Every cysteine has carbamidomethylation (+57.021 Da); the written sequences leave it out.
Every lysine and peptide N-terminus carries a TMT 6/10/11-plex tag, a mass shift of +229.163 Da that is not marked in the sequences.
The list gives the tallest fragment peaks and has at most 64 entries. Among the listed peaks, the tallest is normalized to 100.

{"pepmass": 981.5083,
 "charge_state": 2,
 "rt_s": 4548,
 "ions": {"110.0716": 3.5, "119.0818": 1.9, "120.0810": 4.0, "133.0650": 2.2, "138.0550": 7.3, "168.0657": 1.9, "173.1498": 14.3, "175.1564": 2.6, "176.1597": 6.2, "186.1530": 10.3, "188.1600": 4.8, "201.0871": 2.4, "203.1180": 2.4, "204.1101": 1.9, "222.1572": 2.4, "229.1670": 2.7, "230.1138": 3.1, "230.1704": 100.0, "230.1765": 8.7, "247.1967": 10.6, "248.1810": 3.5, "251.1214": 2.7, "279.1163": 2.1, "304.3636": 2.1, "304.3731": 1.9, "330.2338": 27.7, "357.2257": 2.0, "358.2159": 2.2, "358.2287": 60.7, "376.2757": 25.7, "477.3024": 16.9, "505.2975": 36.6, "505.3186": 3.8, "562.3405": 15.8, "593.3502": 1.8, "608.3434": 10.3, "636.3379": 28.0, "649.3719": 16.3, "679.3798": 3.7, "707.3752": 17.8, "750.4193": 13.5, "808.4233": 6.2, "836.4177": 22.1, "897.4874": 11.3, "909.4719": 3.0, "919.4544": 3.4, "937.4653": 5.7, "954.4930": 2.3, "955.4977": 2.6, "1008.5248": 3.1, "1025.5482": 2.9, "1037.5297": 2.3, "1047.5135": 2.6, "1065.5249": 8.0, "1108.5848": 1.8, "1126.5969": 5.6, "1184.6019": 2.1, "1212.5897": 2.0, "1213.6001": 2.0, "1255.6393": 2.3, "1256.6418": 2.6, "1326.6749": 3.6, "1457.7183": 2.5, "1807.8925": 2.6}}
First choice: QFMAETQFTSGEK
P(correct): 99%
Chemical formula: C81[13C]8H138N18[15N]2O27S; Mass error: +2.6 ppm; Matched intensity: 82%; Bond coverage: 12 of 12; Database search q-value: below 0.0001; Protein match: Caprin-1 (CAPRIN1, Q14444); Protein positions: 298-310; Protein's organism: Homo sapiens; Measured neutral mass: 1961.002 Da; Residues whose order the peaks leave open: none
Peak identities: 120.0810 = immonium F | 201.0871 = internal-AE | 230.1138 = internal-TQ | 230.1704 = whole tag | 251.1214 = internal-FM-CO | 279.1163 = internal-FM | 330.2338 = a1 | 358.2287 = b1 | 376.2757 = y1 | 477.3024 = a2 | 505.2975 = b2 | 505.3186 = y2 | 562.3405 = y3 | 608.3434 = a3 | 636.3379 = b3 | 649.3719 = y4 | 679.3798 = a4 | 707.3752 = b4 | 750.4193 = y5 | 808.4233 = a5 | 836.4177 = b5 | 897.4874 = y6 | 909.4719 = a6 | 919.4544 = b6-H2O | 937.4653 = b6 | 1008.5248 = y7-NH3 | 1025.5482 = y7 | 1037.5297 = a7 | 1047.5135 = b7-H2O | 1065.5249 = b7 | 1108.5848 = y8-H2O | 1126.5969 = y8 | 1184.6019 = a8 | 1212.5897 = b8 | 1213.6001 = b8 13C | 1255.6393 = y9 | 1256.6418 = y9 13C | 1326.6749 = y10

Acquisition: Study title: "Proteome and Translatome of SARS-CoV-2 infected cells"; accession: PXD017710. The origin of the sample is Homo sapiens. Sample details: run type: fraction series; material: cells; fraction: 4. Proteins were proteolysed with trypsin. MS2 spectra: HCD, acquired on Q Exactive HF.